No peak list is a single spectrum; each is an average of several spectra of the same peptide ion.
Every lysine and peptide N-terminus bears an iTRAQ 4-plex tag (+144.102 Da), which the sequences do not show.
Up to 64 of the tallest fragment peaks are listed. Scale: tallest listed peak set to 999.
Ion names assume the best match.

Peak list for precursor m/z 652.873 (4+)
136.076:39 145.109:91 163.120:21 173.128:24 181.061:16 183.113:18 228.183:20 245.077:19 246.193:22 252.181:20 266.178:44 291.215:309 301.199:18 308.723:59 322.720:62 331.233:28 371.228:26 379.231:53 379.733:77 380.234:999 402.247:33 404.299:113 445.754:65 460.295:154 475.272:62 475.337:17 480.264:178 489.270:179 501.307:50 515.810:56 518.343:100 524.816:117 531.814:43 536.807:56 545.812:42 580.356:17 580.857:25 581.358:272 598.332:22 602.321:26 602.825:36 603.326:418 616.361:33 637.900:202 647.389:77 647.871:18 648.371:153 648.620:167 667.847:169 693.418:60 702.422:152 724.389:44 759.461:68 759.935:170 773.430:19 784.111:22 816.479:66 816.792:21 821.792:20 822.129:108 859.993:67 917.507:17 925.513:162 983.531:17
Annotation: [(291.215, "y1 +K"), (404.299, "y2 +I"), (518.343, "y3 +N"), (647.389, "y4 +E"), (460.295, "y5++ +K"), (524.816, "y6++ +E"), (581.358, "y7++ +I"), (637.900, "y8++ +L"), (702.422, "y9++ +E"), (759.935, "y10++ +D"), (816.479, "y11++ +L"), (859.993, "y12++ +S"), (925.513, "y13++ +M"), (784.111, "y16+++ +KID"), (266.178, "b2++ +NK"), (322.720, "b3++ +I"), (759.461, "b4 +D"), (380.234, "b4++"), (445.754, "b5++ +M"), (489.270, "b6++ +S"), (545.812, "b7++ +L"), (603.326, "b8++ +D"), (667.847, "b9++ +E"), (724.389, "b10++ +L"), (773.430, "b16+++"), (515.810, "y6-H2O++"), (693.418, "y9-H2O++"), (371.228, "b4-H2O++"), (480.264, "b6-H2O++"), (536.807, "b7-H2O++"), (648.371, "prec-H2O++++"), (648.620, "prec-NH3++++"), (245.077, "internal DE"), (402.247, "internal EK"), (145.109, "tag ion")]
Top hit: NKIDMSLDELIEKENIK 0.99
Molecular formula: C103[13C]12H198N26[15N]4O35S
Monoisotopic mass: 2607.4641 Da
Matched intensity: 84%
Backbone bonds with an ion: 16 of 16
Order taken from the database: none

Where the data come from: Sample organism: Plasmodium falciparum. Peptides were fragmented with HCD.